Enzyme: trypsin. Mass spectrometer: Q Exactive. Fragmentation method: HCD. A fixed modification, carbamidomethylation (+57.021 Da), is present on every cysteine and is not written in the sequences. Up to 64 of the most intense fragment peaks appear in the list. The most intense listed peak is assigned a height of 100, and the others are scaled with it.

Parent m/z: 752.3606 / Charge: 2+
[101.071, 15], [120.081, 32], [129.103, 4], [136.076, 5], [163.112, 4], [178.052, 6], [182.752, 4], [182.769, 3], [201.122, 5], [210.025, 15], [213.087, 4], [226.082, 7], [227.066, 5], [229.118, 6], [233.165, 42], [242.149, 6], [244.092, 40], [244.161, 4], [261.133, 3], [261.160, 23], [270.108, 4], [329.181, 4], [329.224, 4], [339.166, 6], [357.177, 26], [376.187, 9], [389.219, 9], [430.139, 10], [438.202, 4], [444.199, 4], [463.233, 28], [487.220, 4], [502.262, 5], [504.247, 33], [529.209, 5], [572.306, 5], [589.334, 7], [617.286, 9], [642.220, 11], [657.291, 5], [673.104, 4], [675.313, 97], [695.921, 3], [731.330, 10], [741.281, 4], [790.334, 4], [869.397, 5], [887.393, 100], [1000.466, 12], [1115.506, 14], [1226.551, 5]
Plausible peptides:
1) FLQDIPDPDGCVK (confidence 99%)
Chemical formula: C66H102N16O22S
Theoretical neutral mass: 1502.7075 Da
Mass error: -0.6 ppm
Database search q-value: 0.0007
Measured neutral mass: 1502.707 Da
What each peak is:
101.071 imm(Q)
120.081 imm(F)
129.103 y1-H2O
201.122 DI-CO internal
213.087 PD internal
229.118 DI internal
233.165 a2
242.149 LQ internal
244.092 QD internal
261.160 b2
270.108 PDG internal
357.177 LQD internal
389.219 b3
430.139 PDGC internal
444.199 y8²⁺
463.233 y4
487.220 b4-NH3
504.247 b4
529.209 PDGCV internal
642.220 PDPDGC internal
675.313 y6
790.334 y7
887.393 y8
1115.506 y10